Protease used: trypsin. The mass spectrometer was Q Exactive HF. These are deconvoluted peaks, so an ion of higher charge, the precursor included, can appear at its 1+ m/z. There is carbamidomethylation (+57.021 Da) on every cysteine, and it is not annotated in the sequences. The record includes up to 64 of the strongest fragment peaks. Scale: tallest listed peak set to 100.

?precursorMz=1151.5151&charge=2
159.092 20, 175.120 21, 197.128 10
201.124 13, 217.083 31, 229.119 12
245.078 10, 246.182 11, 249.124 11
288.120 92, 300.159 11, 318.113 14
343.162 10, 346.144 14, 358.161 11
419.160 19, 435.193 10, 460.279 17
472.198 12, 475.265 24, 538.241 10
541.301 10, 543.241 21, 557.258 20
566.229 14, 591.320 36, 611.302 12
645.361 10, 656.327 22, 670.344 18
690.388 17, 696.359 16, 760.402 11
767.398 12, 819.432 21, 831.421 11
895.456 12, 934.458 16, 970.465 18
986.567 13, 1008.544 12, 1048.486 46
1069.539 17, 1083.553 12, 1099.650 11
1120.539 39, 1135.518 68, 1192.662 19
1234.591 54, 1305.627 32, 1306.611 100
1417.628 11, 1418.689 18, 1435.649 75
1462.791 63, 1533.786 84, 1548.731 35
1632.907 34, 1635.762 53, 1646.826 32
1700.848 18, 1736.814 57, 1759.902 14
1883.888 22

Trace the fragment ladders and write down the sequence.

Precursor at m/z 1151.5151 and 2+, hence neutral mass 2301.016 Da.

y series, C-terminal residue first, counted from water plus a proton (19.018):
y2 246.182: +227.164 = a gap that fits K + V (order open)
y4 460.279: +214.097 = a gap that fits D + V (order open)
y5 591.320: +131.041 = M
y6 690.388: +99.068 = V
y7 819.432: +129.044 = E
y8 934.458: +115.026 = D
y9 1120.539: +186.081 = W
y? 1306.611: +186.072 = a gap that fits W, or A + D, or E + G (order open)
y? 1435.649: +129.038 = E
y? 1548.731: +113.082 = L/I
y? 1635.762: +87.031 = S
y? 1736.814: +101.052 = T
y? 1883.888: +147.074 = F
How far from the last y ion to MH+? 418.13 = unidentified residues

Reading from the N-terminal end, the b series starts at a proton (1.007):
b2 217.083: +216.076 = a gap that fits D + T, or E + S (order open)
b3 288.120: +71.037 = A
b4 419.160: +131.040 = M
b5 566.229: +147.069 = F

From these steps alone: {216.076}AMFTSLE{186.072}WDEVM{214.097}{227.164}. L = Leu or Ile.

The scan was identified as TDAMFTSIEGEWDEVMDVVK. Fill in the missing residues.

216.076 Da is TD, whose residues add up to 216.075.
186.072 Da is GE, whose residues add up to 186.064.
214.097 Da is DV, whose residues add up to 214.095.
227.164 Da is VK, whose residues add up to 227.163.
The whole peptide comes to 2301.018 Da, against 2301.016 measured.

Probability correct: 0.99
Identified fragments: 246.182 -> y2+, 460.279 -> y4+, 591.320 -> y5+, 690.388 -> y6+, 819.432 -> y7+, 934.458 -> y8+, 1120.539 -> y9+, 1306.611 -> y11+, 1435.649 -> y12+, 1548.731 -> y13+, 1635.762 -> y14+, 1736.814 -> y15+, 1883.888 -> y16+, 217.083 -> b2+, 288.120 -> b3+, 419.160 -> b4+, 566.229 -> b5+, 1417.628 -> y12-H2O+, 201.124 -> internal-SI, 229.119 -> internal-EV, 245.078 -> internal-DE, 249.124 -> internal-FT, 300.159 -> internal-IEG, 318.113 -> internal-DAM, 346.144 -> internal-VMD, 159.092 -> imm W